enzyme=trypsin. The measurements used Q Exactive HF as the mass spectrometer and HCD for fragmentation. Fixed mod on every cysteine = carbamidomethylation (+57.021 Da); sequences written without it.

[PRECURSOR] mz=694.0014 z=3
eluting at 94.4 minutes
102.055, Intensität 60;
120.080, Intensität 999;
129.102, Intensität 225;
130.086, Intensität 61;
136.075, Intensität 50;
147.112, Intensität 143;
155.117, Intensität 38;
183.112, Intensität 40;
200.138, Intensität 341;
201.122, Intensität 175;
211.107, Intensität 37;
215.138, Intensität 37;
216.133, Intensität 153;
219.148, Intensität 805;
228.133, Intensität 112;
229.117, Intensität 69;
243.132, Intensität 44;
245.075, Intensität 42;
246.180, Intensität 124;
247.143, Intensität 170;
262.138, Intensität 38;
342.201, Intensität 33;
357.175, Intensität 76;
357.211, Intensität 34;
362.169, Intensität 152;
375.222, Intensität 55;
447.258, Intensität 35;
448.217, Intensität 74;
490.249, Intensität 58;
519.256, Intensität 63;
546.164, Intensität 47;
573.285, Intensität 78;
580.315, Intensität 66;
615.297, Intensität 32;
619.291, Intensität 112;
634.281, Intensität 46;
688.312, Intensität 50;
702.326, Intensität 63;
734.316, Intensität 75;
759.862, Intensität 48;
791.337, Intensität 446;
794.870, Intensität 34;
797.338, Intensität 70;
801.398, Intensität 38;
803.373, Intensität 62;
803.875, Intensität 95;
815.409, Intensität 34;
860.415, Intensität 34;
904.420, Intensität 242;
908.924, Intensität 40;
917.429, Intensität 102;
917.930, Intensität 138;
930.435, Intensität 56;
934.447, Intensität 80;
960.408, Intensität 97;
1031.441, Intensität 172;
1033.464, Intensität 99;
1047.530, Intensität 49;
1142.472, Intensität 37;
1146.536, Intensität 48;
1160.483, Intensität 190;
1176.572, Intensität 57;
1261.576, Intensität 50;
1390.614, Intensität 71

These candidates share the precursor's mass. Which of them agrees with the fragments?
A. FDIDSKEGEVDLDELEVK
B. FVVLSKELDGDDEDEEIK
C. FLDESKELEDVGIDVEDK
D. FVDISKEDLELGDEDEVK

Option D. b and y ions matched to peaks: 4 for A, 3 for B, 3 for C and 19 for D.

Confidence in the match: high
Annotation:
m/z 102.06: Imm-E
m/z 120.08: Imm-F
m/z 129.10: y(1)-H2O+
m/z 130.09: y(1)-NH3+
m/z 147.11: y(1)+
m/z 183.11: int. IS-H2O
m/z 201.12: int. IS
m/z 215.14: int. LE-CO
m/z 216.13: int. SK
m/z 219.15: a(2)+
m/z 229.12: int. DI
m/z 243.13: int. LE
m/z 245.08: int. ED
m/z 246.18: y(2)+
m/z 247.14: b(2)+
m/z 357.21: y(3)-H2O+
m/z 362.17: b(3)+
m/z 375.22: y(3)+
m/z 490.25: y(4)+
m/z 619.29: y(5)+
m/z 734.32: y(6)+
m/z 759.86: y(13)++
m/z 791.34: y(7)+
m/z 803.37: y(14)++
m/z 803.88: y(14)++ 13C
m/z 904.42: y(8)+
m/z 908.92: y(16)-NH3++
m/z 917.43: y(16)++
m/z 917.93: y(16)++ 13C
m/z 934.45: b(8)+
m/z 1033.46: y(9)+
m/z 1047.53: b(9)+
m/z 1176.57: b(10)+
m/z 1261.58: y(11)+
m/z 1390.61: y(12)+
Probably mixed in: NLEAYYDAWDK (2+), giving b(2)+ 228.13, y(2)+ 262.14, b(3)+ 357.18, y(3)+ 448.22, y(4)+ 519.26, y(5)+ 634.28, y(6)+ 797.34, y(7)+ 960.41, y(8)+ 1031.44, y(9)+ 1160.48